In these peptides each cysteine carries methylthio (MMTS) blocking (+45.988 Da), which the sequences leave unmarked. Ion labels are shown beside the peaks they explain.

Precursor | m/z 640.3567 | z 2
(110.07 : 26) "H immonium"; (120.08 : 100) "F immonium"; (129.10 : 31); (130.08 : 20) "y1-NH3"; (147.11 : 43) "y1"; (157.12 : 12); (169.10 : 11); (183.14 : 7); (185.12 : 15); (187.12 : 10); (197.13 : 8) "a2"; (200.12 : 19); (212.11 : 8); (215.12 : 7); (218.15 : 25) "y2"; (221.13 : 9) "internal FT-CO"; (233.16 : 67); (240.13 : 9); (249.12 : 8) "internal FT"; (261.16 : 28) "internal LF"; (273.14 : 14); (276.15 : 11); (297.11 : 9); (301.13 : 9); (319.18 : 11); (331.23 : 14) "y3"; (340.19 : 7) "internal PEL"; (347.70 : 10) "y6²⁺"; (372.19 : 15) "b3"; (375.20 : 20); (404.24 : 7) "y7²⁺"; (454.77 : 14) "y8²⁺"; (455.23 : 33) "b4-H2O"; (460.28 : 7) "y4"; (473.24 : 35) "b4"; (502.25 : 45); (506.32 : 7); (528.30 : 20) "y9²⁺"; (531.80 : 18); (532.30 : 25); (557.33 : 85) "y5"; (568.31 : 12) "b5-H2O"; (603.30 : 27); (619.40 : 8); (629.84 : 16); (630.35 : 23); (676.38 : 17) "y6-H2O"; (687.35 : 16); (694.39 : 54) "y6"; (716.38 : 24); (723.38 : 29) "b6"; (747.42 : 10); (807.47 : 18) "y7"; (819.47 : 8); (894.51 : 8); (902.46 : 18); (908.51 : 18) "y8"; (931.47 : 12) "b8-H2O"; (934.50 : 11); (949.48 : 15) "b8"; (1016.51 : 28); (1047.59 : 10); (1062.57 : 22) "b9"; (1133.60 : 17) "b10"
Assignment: (pyro)-QLFTLHPELAK [confident]
Error: +1.3 ppm | Matched intensity: 56%

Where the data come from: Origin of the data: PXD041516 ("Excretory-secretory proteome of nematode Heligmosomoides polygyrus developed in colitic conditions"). Sampled organism(s): Heligmosomoides polygyrus bakeri. The sample: material: excretory-secretory products; time: L4 stage (6 days post infection). Proteolysis was carried out with trypsin. MS instrument: LTQ Orbitrap Elite.